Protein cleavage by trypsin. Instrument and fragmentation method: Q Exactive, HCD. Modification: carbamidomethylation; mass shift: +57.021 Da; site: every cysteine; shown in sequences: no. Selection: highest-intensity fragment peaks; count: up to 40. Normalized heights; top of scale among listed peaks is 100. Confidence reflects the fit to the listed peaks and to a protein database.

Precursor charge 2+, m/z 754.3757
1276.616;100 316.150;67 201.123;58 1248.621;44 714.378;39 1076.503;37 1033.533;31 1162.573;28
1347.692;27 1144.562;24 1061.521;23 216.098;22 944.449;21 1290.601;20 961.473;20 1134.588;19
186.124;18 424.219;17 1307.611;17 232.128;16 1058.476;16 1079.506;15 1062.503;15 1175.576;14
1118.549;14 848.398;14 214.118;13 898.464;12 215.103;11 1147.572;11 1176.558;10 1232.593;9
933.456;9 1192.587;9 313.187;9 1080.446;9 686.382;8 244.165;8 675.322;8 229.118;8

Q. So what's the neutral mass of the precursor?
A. 1506.737 Da, found by subtracting 1.00728 from the m/z and multiplying the difference by 2.

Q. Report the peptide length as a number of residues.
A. Length: 13 residues.

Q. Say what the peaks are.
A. y(2) = 232.128, y(9) = 1079.506, y(10) = 1192.587, y(11) = 1307.611, b(2) = 201.123, b(3) = 316.150, b(6) = 714.378, b(8) = 898.464, b(9) = 1061.521, b(10) = 1162.573, b(11) = 1276.616, y(2)-H2O = 214.118, y(2)-NH3 = 215.103, y(10)-NH3 = 1175.576, y(11)-NH3 = 1290.601, b(10)-H2O = 1144.562, a(6) = 686.382, a(9) = 1033.533, a(11) = 1248.621, internal TN = 216.098, internal LD = 229.118

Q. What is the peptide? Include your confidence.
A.
* SLDIERPSYTNVN: confident, 99%

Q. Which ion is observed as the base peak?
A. m/z 1276.616 is identified as b(11), representing the first 11 residues (SLDIERPSYTN), charge 1+.

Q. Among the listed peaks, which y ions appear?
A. y2, y9, y10 and y11.